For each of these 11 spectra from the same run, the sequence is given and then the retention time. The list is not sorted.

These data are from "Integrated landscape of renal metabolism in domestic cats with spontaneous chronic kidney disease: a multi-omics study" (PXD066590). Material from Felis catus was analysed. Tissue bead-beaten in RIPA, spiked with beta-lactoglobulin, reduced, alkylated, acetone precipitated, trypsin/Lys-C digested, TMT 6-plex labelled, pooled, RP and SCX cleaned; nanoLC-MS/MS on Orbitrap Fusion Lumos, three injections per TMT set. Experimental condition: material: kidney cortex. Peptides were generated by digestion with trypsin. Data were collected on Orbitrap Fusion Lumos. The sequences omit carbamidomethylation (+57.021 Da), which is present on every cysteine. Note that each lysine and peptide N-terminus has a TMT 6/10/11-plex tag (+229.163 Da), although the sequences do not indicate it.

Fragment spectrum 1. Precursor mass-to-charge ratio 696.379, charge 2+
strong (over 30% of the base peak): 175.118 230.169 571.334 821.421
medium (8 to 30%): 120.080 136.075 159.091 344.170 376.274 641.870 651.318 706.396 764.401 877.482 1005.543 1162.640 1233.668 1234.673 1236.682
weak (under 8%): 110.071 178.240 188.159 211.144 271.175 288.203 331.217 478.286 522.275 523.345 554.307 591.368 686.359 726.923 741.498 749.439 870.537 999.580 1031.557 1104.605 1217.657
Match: TFLDDPIWR
Match confidence: 0.99
Peak assignments:
Imm-F: 120.080
Imm-W: 159.091
y1: 175.118
int(PI): 211.144
intact tag: 230.169
b1: 331.217
y2-NH3: 344.170
b2: 478.286
y4-NH3: 554.307
y4: 571.334
b3: 591.368
y5: 686.359
b4: 706.396
b5: 821.421
b7: 1031.557
Recorded at 141.6 min

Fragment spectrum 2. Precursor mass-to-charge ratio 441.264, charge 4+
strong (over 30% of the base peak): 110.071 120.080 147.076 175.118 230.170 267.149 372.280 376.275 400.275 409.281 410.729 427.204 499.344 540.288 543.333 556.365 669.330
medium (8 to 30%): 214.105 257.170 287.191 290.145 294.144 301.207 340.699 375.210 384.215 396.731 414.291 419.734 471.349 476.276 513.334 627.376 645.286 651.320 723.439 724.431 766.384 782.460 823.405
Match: ALEHSALAINHK
Match confidence: 0.99
Peak assignments:
Imm-H: 110.071
intact tag: 230.170
y2²⁺: 257.170
b1: 301.207
b4²⁺: 340.699
b5-H2O²⁺: 375.210
y1: 376.275
b5²⁺: 384.215
b6-H2O²⁺: 410.729
b2: 414.291
b6²⁺: 419.734
b7²⁺: 476.276
y2: 513.334
b3: 543.333
y3: 627.376
y4-NH3: 723.439
Recorded at 34.6 min

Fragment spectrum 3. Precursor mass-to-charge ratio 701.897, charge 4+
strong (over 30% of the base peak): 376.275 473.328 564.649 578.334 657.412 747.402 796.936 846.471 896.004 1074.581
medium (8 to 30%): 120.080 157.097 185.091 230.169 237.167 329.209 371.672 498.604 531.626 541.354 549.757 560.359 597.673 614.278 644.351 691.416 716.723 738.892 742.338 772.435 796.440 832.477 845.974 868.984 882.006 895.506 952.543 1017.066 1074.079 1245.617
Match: KYEDREVDVVVLEDPSPK
Match confidence: 0.99
Peak assignments:
int(PS-CO): 157.097
int(PS): 185.091
intact tag: 230.169
y2²⁺: 237.167
y4²⁺: 329.209
y1: 376.275
y2: 473.328
b8³⁺: 498.604
b9³⁺: 531.626
y3: 560.359
b10³⁺: 564.649
b11³⁺: 597.673
y4: 657.412
b14³⁺: 716.723
b8-NH3²⁺: 738.892
b8²⁺: 747.402
y5: 772.435
b9²⁺: 796.936
b10²⁺: 846.471
b11²⁺: 896.004
b12²⁺: 952.543
b13²⁺: 1017.066
b14²⁺: 1074.581
Recorded at 95.8 min

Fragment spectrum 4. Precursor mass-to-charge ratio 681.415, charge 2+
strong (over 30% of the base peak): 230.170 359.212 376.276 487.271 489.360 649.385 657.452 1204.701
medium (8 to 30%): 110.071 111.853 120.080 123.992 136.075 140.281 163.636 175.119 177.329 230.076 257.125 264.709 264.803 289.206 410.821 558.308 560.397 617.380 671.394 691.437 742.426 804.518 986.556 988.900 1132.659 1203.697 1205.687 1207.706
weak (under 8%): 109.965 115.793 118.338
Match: EQAIAMLK
Match confidence: 0.99
Peak assignments:
intact tag: 230.170
b1: 359.212
y1: 376.276
b2: 487.271
y2: 489.360
b3: 558.308
b4: 671.394
y4: 691.437
b5: 742.426
y5: 804.518
b7: 986.556
Recorded at 98.0 min

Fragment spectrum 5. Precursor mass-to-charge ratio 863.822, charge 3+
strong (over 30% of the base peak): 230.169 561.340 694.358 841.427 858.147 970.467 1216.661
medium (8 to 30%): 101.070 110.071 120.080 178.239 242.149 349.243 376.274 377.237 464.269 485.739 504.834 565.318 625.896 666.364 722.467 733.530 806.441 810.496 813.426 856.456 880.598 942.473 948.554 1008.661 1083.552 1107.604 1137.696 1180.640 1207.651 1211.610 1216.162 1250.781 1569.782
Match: FSTEFELQQLEQFKK
Match confidence: 0.99
Peak assignments:
Imm-Q: 101.070
Imm-F: 120.080
intact tag: 230.169
int(LQ): 242.149
a1: 349.243
y1: 376.274
b1: 377.237
b2: 464.269
y4²⁺: 504.834
b3: 565.318
y6²⁺: 625.896
a4: 666.364
b4: 694.358
y2: 733.530
y9²⁺: 810.496
a5: 813.426
b5: 841.427
prec-NH3³⁺: 858.147
y3: 880.598
a6: 942.473
y11²⁺: 948.554
b6: 970.467
y4: 1008.661
b7: 1083.552
y5: 1137.696
b8: 1211.610
y6: 1250.781
Recorded at 144.2 min

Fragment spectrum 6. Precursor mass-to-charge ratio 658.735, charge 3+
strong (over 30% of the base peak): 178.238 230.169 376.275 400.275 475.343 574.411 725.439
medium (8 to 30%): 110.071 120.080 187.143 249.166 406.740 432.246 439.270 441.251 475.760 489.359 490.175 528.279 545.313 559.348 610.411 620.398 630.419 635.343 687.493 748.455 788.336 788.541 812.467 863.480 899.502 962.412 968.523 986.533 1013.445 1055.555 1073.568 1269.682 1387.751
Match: GIPLDSSSSLTIVVK
Match confidence: 0.99
Peak assignments:
intact tag: 230.169
y1: 376.275
b2: 400.275
y2: 475.343
y3: 574.411
b4: 610.411
y4: 687.493
b5: 725.439
y5: 788.541
b6: 812.467
b7: 899.502
b8-H2O: 968.523
b8: 986.533
b9-H2O: 1055.555
b9: 1073.568
b11-H2O: 1269.682
Recorded at 141.3 min

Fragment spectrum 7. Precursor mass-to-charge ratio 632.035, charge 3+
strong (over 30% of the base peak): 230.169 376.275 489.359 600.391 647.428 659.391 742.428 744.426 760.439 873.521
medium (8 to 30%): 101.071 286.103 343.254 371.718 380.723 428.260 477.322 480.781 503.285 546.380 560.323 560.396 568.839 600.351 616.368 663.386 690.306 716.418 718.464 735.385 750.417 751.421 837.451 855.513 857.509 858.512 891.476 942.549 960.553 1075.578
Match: TQTVTISDTASALK
Match confidence: 0.99
Peak assignments:
Imm-Q: 101.071
intact tag: 230.169
y1: 376.275
y2: 489.359
b3: 560.323
y3: 560.396
y4: 647.428
b4: 659.391
y5: 718.464
b5-H2O: 742.428
b5: 760.439
b6-H2O: 855.513
b6: 873.521
b7-H2O: 942.549
b7: 960.553
b8: 1075.578
Looks chimeric with: CLLQIQASSGETK (3+), giving y2 477.322, b2 503.285, b3 616.368, y4 663.386, b4 744.426, y5 750.417, y6 837.451, b5 857.509
Recorded at 96.5 min

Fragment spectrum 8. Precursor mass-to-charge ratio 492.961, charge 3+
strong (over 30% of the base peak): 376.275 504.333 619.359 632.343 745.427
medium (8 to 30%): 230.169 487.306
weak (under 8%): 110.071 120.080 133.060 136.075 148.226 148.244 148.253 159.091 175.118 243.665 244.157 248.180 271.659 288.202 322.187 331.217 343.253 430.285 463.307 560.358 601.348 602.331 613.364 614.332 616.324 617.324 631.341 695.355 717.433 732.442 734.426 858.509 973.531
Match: TVSDLIDQK
Match confidence: 0.99
Peak assignments:
intact tag: 230.169
y2-NH3²⁺: 244.157
b1: 331.217
y1: 376.275
b2: 430.285
y2-NH3: 487.306
y2: 504.333
y3-H2O: 601.348
y3-NH3: 602.331
b4-H2O: 614.332
y3: 619.359
b4: 632.343
a5: 717.433
y4: 732.442
b5: 745.427
b6: 858.509
b7: 973.531
Recorded at 103.9 min

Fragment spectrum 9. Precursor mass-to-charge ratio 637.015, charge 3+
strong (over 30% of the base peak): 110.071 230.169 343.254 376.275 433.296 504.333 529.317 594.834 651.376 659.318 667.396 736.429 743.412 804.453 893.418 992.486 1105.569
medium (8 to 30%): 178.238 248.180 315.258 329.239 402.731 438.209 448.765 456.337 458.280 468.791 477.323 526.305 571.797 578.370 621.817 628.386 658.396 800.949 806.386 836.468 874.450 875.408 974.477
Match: DQADFSVLHYAGK
Match confidence: 0.99
Peak assignments:
Imm-H: 110.071
intact tag: 230.169
y1: 376.275
y5²⁺: 402.731
y2: 433.296
y3: 504.333
b9²⁺: 621.817
b4: 659.318
y4: 667.396
y5: 804.453
b5: 806.386
b6-H2O: 875.408
b6: 893.418
b7-H2O: 974.477
b7: 992.486
b8: 1105.569
Recorded at 106.8 min

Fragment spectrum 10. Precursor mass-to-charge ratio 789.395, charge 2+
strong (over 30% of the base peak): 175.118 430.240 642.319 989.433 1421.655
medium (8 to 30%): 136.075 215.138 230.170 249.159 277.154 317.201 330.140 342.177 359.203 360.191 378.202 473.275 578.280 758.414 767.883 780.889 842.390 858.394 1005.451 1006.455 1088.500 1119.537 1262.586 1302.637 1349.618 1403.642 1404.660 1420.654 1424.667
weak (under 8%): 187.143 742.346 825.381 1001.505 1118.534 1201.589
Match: SCTYTYLLGDR
Match confidence: 0.99
Peak assignments:
Imm-Y: 136.075
y1: 175.118
intact tag: 230.170
b1: 317.201
y3-NH3: 330.140
y6-NH3²⁺: 360.191
int(TYL): 378.202
b3: 578.280
b5: 842.390
b6: 1005.451
b7: 1118.534
Recorded at 100.4 min

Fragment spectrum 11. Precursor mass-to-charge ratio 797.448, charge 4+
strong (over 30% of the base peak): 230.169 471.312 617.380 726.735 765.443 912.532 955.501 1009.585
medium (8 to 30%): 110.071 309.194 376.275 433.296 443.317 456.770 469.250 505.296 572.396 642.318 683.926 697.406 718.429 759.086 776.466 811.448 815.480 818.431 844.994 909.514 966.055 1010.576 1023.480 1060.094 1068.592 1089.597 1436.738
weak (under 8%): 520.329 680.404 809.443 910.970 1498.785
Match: LGAPENSGISTLEHGQKPPPTPSGK
Match confidence: 0.99
Peak assignments:
Imm-H: 110.071
intact tag: 230.169
y4²⁺: 309.194
y1: 376.275
y2: 433.296
a3: 443.317
y7²⁺: 456.770
b3: 471.312
y8²⁺: 505.296
y3: 520.329
y4: 617.380
int(HGQK): 680.404
y9²⁺: 683.926
b5: 697.406
y5: 718.429
b17³⁺: 726.735
b18³⁺: 759.086
y11²⁺: 776.466
b6: 811.448
y6: 815.480
b14²⁺: 818.431
y12²⁺: 844.994
y13²⁺: 909.514
b16²⁺: 910.970
y7: 912.532
b8: 955.501
y14²⁺: 966.055
y8: 1009.585
y16²⁺: 1060.094
b9: 1068.592
b17²⁺: 1089.597
b13: 1498.785
Recorded at 75.5 min